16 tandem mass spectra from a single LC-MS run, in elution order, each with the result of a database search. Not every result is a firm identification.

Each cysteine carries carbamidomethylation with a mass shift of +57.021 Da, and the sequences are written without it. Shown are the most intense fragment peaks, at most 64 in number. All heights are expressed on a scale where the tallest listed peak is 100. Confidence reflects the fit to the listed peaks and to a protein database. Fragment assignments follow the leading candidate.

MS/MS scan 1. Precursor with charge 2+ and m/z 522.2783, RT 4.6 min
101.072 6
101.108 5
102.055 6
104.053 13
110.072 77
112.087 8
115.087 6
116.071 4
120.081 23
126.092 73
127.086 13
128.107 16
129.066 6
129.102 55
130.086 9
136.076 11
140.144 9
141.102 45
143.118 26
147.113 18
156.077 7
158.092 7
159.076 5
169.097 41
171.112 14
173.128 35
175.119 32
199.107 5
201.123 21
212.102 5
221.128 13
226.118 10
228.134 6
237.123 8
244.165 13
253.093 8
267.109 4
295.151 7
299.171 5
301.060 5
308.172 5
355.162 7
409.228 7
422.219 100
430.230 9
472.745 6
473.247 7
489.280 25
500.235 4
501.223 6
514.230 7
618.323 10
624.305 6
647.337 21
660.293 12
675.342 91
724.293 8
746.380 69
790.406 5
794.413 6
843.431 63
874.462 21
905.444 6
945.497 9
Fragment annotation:
175.119 y1
489.280 y4
618.323 y5
675.342 y6
746.380 y7
843.431 y8
422.219 y8^2
472.745 y9^2
201.123 b2
158.092 y1-NH3
173.128 a2
226.118 internal PAG
355.162 internal PAGE
102.055 imm(E)
112.087 imm(R-NH3)
126.092 imm(K(ac)-NH3)
143.118 imm(K(ac))
Peptide matches:
* VTPAGEGK(+42.01)SR (confidence 98%)
Molecular formula: C43H74N14O16
Share of listed intensity explained: 49%
Order not fixed by the main ion series: G7-S9

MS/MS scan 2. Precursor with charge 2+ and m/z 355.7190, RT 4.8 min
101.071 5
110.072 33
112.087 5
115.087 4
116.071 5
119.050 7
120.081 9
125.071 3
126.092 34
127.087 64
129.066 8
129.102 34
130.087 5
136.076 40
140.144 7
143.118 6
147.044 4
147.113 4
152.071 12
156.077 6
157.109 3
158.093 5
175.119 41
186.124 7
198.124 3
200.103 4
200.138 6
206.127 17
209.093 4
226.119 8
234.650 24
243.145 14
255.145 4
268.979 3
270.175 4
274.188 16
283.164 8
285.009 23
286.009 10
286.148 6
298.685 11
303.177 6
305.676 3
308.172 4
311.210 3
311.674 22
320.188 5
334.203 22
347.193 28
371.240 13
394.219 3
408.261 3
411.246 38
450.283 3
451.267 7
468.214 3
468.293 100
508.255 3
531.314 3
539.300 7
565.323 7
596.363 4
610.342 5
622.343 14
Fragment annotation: no assignments
Peptide matches: no reliable match

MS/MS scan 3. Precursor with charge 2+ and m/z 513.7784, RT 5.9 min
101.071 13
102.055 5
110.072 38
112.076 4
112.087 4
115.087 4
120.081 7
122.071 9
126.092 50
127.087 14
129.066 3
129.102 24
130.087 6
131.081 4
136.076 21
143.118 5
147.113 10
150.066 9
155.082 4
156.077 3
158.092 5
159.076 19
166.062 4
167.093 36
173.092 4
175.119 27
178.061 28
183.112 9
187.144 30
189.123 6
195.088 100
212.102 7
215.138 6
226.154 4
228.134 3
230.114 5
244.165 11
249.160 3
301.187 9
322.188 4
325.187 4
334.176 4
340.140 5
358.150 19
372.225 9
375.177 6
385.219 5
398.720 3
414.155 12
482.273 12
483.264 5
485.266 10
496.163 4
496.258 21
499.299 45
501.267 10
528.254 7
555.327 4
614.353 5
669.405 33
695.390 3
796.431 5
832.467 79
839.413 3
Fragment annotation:
175.119 y1
499.299 y4
669.405 y5
832.467 y6
485.266 y7^2
195.088 b2
358.150 b3
528.254 b4
158.092 y1-NH3
385.219 y3-NH3
482.273 y4-NH3
340.140 b3-H2O
167.093 a2
212.102 internal PN
228.134 internal NL
325.187 internal PNL
334.176 internal YK(+42.01)
110.072 imm(H)
112.087 imm(R-NH3)
126.092 imm(K(ac)-NH3)
136.076 imm(Y)
143.118 imm(K(ac))
Peptide matches:
* GHYK(+42.01)PNLR (confidence 90%)
Molecular formula: C46H71N15O12
Share of listed intensity explained: 60%
Order not fixed by the main ion series: P5-L7

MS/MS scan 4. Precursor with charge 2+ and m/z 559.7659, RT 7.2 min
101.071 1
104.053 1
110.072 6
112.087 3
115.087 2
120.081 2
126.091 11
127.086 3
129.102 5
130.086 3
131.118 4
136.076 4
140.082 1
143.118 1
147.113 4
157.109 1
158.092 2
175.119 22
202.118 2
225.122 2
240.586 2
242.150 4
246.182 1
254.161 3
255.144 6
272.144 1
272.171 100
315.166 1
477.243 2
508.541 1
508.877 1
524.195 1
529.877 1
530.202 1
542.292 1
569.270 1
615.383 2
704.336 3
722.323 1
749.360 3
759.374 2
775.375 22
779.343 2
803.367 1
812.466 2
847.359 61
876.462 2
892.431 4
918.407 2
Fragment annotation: no assignments
Peptide matches: no peptide assigned

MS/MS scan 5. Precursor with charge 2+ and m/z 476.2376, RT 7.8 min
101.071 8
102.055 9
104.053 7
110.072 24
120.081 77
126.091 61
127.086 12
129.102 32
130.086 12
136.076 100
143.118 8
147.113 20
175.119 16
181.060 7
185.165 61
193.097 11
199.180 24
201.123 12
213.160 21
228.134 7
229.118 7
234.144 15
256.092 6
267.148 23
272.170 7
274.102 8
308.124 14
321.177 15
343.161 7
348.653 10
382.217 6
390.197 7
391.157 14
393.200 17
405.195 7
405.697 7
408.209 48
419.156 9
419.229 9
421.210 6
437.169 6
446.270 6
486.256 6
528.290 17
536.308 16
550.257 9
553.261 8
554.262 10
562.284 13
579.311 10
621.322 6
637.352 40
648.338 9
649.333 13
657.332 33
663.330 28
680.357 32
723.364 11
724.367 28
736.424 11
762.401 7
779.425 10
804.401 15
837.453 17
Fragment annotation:
175.119 y1
272.170 y2
528.290 y4
657.332 y5
804.401 y6
382.217 y3-H2O
267.148 a2
101.071 imm(Q)
102.055 imm(E)
120.081 imm(F)
Peptide matches:
* FFEQQPR (confidence 85%)
Molecular formula: C44H62N12O12
Share of listed intensity explained: 19%
Order not fixed by the main ion series: none

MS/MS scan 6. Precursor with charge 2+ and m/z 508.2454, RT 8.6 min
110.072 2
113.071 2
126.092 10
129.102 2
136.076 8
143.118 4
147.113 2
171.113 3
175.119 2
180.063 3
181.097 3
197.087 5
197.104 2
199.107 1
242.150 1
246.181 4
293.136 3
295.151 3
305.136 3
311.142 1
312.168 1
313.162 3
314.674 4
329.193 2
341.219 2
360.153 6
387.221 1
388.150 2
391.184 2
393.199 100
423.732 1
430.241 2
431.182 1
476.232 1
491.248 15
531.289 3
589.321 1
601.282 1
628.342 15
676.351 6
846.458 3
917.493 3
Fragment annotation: no assignments
Peptide matches: unassigned

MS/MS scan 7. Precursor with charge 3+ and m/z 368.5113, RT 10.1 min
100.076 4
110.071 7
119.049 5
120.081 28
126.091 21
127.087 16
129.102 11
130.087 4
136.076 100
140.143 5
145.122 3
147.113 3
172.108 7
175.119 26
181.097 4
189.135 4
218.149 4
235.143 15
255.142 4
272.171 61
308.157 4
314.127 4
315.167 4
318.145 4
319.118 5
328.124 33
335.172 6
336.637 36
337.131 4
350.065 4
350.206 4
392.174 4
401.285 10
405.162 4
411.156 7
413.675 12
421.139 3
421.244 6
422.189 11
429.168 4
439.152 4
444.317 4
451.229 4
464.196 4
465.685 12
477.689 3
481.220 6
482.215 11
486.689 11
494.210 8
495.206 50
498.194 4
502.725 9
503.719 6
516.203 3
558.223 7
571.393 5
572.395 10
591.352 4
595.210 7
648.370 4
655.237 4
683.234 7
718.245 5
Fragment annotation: no assignments
Peptide matches: no peptide assigned

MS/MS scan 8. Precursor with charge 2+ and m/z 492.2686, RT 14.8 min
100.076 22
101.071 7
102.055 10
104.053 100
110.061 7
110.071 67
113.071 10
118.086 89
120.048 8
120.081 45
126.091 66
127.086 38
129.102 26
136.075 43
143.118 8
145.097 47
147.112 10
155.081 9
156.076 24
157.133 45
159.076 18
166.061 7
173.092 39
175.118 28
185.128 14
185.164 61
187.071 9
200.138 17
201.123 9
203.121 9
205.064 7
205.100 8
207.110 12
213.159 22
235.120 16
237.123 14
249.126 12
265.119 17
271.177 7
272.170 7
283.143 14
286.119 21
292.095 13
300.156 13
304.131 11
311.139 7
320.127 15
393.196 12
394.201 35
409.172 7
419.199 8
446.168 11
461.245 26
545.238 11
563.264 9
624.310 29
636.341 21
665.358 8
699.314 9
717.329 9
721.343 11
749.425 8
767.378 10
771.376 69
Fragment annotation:
175.118 y1
461.245 y4
624.310 y5
771.376 y6
213.159 b2
185.164 a2
101.071 imm(Q)
120.081 imm(F)
136.075 imm(Y)
Peptide matches:
* LVFYASQR (confidence 70%)

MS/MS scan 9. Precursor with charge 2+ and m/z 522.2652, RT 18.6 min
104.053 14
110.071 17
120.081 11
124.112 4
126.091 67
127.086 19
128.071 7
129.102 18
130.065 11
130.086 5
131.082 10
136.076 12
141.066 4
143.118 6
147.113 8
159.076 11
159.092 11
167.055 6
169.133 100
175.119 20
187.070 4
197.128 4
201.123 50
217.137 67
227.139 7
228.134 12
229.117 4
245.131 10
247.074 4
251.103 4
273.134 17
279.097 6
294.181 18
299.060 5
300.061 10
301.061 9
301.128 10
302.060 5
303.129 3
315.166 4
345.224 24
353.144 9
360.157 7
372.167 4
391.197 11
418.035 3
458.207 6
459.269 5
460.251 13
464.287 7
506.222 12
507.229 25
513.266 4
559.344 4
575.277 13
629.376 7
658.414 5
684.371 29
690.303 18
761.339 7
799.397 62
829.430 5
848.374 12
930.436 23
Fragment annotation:
147.113 y1
294.181 y2
464.287 y3
684.371 y5
799.397 y6
930.436 y7
245.131 b2
360.157 b3
129.102 y1-H2O
130.086 y1-NH3
391.197 y6-H2O^2
217.137 a2
506.222 internal DYGK(+42.01)
104.053 imm(M)
120.081 imm(F)
126.091 imm(K(ac)-NH3)
136.076 imm(Y)
143.118 imm(K(ac))
Peptide matches:
* LMDYGK(+42.01)FK (confidence 90%)
Molecular formula: C49H74N10O13S
Share of listed intensity explained: 41%
Order not fixed by the main ion series: Y4-G5

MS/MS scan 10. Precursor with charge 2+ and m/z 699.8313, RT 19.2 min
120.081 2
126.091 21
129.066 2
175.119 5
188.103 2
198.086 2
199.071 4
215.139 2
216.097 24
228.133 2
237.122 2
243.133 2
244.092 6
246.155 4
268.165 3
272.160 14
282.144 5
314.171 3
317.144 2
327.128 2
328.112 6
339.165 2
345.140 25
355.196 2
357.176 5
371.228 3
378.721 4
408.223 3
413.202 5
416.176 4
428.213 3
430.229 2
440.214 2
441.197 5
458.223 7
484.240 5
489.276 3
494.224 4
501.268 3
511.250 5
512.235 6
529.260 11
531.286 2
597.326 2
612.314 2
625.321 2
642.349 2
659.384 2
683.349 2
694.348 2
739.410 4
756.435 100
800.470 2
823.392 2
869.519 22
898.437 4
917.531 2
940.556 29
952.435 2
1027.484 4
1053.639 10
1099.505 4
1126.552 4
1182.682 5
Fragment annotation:
175.119 y1
246.155 y2
531.286 y5
694.348 y6
823.392 y7
952.435 y8
1099.505 y9
339.165 y6-NH3^2
282.144 b2-H2O
272.160 a2
120.081 imm(F)
126.091 imm(K(ac)-NH3)
Peptide matches:
* EK(+42.01)FEEYGLDAR (confidence 90%)
Molecular formula: C62H91N15O22
Share of listed intensity explained: 15%
Order not fixed by the main ion series: E1-K2, G7-D9

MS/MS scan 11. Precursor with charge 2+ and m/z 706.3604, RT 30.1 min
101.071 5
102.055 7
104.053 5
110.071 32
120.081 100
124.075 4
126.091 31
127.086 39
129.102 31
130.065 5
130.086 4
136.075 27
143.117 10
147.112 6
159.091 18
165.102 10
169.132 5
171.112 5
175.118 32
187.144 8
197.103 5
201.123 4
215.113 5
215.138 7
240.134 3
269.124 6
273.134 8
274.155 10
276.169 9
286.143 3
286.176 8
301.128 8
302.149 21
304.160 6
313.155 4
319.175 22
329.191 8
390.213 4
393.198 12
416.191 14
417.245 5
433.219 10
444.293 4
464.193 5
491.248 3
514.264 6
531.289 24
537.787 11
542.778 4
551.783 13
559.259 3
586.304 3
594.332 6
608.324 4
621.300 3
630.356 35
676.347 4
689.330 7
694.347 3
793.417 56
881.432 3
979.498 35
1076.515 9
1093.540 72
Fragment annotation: no assignments
Peptide matches: unassigned

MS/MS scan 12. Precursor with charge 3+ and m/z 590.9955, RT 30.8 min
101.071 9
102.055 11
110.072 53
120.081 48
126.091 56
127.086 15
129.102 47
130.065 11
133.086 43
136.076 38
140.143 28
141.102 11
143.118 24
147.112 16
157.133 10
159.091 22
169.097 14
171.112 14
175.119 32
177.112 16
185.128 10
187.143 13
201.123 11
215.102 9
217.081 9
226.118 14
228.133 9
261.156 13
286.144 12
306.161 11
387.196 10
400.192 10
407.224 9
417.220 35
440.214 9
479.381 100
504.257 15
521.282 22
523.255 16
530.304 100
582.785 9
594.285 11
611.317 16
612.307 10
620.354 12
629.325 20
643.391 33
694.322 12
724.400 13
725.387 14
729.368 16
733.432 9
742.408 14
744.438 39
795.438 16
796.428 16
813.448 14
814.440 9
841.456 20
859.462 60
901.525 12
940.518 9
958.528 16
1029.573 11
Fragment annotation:
175.119 y1
417.220 y3
530.304 y4
643.391 y5
744.438 y6
859.462 y7
958.528 y8
1029.573 y9
629.325 b6
742.408 b7
813.448 b8
407.224 b8^2
400.192 y3-NH3
841.456 y7-H2O
940.518 y8-H2O
440.214 b4-NH3
611.317 b6-H2O
306.161 b6-H2O^2
724.400 b7-H2O
725.387 b7-NH3
795.438 b8-H2O
796.428 b8-NH3
101.071 a1
126.091 imm(K(ac)-NH3)
143.118 imm(K(ac))
Peptide matches:
* QTGK(+42.01)TALAVDTIINQR (confidence 99%)
Molecular formula: C75H131N23O26
Share of listed intensity explained: 44%
Order not fixed by the main ion series: Q1-A6, N14-Q15

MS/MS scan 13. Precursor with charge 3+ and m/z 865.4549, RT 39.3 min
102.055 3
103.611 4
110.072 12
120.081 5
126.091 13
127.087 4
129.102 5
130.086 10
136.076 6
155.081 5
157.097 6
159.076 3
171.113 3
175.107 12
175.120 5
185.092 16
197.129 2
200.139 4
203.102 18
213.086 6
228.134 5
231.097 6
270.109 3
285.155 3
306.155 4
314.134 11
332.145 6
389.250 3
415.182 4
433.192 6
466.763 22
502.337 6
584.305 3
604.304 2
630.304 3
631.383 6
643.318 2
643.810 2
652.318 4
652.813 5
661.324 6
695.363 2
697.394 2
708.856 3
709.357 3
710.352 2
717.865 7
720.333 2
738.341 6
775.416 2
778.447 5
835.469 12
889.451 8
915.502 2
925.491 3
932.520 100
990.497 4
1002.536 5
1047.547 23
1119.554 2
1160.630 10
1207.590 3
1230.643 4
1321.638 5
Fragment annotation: no assignments
Peptide matches: no peptide assigned

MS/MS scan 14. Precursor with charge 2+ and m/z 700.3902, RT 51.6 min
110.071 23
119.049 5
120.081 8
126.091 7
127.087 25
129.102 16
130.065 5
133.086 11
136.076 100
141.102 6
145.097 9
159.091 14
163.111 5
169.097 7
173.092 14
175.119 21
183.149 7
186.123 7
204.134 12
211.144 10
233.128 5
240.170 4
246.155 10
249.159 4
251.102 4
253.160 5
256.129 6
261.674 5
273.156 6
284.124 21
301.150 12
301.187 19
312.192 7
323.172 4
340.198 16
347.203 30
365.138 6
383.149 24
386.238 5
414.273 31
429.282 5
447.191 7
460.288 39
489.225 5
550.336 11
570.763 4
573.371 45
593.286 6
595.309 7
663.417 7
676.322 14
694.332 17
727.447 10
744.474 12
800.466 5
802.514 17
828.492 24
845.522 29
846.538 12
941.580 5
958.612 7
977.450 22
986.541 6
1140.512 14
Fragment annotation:
204.134 y2
414.273 y4
800.466 y7
986.541 y8
173.092 b2
301.150 b4
129.102 y1-H2O
186.123 y2-H2O
145.097 a2
273.156 a4
159.091 imm(W)
Peptide matches:
* TAAGLWSWLPLGK (confidence 90%)
Molecular formula: C68H102N16O16
Share of listed intensity explained: 15%
Order not fixed by the main ion series: T1-A2, A3-G4, S7-L9, P10-L11, G12-K13

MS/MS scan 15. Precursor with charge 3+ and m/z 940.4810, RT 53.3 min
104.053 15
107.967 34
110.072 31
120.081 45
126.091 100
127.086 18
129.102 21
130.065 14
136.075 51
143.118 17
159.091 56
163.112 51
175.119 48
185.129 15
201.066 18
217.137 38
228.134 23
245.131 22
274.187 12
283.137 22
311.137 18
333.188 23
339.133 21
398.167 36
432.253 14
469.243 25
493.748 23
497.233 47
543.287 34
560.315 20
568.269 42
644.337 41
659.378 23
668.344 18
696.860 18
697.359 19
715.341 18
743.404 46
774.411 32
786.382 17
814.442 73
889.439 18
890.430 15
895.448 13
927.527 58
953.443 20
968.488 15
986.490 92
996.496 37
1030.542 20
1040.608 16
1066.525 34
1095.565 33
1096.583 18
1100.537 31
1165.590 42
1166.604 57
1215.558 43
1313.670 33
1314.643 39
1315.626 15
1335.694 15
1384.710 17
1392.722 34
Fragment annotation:
175.119 y1
333.188 y3
432.253 y4
560.315 y5
659.378 y6
774.411 y7
889.439 y8
986.490 y9
493.748 y9^2
1100.537 y10
1215.558 y11
1314.643 y12
245.131 b2
953.443 b8
1066.525 b9
1165.590 b10
1335.694 b11
668.344 b11^2
1392.722 b12
696.860 b12^2
543.287 y5-NH3
968.488 y9-H2O
217.137 a2
104.053 imm(M)
110.072 imm(H)
126.091 imm(K(ac)-NH3)
143.118 imm(K(ac))
697.359 b12^2 13C
1166.604 b10 13C
Peptide matches:
* MLEEALEHLVK(+42.01)GIVDNPDDVQVASR (confidence 99%)
Molecular formula: C121H199N33O42S
Share of listed intensity explained: 47%
Order not fixed by the main ion series: M1-L2, E3-H8, A23-S24

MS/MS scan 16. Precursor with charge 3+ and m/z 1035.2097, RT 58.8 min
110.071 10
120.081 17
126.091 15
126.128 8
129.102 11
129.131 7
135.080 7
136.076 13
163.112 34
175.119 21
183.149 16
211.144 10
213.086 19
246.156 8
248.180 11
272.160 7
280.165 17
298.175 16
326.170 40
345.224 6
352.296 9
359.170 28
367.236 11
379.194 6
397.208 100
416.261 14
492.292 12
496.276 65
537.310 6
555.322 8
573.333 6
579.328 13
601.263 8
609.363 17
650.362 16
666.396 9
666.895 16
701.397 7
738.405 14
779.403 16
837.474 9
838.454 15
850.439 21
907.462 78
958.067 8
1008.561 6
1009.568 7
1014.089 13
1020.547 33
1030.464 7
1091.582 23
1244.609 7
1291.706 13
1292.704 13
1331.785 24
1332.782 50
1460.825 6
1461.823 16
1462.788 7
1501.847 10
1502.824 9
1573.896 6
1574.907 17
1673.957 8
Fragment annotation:
175.119 y1
246.156 y2
345.224 y3
492.292 y4
579.328 y5
650.362 y6
779.403 y7
850.439 y8
907.462 y9
1020.547 y10
1091.582 y11
1291.706 y13
1501.847 y15
1244.609 b12
367.236 b3-H2O
272.160 internal SLA
280.165 internal PIS-H2O
298.175 internal PIS
359.170 internal PFN
397.208 internal LDAP
601.263 internal PMGSLD
120.081 imm(F)
126.091 imm(K(ac)-NH3)
1292.704 y13 13C
Peptide matches:
* ITK(+42.01)STPMGSLDAPFNPISLALGAEASFVAR (confidence 99%)
Molecular formula: C139H223N35O43S
Share of listed intensity explained: 47%
Order not fixed by the main ion series: I1-A12, P13-N15, P16-I17, S18-L19

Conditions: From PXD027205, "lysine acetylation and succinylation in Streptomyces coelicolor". In terms of species, the sample is from Streptomyces coelicolor. The study maps lysine acetylation and succinylation in Streptomyces coelicolor and tests how deleting the sirtuin-type deacylases CobB1 and CobB2 changes them. Wild type was profiled for the acetylome, and wild type, ∆SccobB1 and ∆SccobB2 were quantified in three biological replicates after antibody enrichment of acetylated or succinylated peptides. The sample: strain: M145; material: mycelium cells; medium: TSB with 50 mM glucose; time: log phase, 2 days. Digestion of the proteins employed trypsin. How were the spectra acquired? On Q Exactive HF-X, using HCD.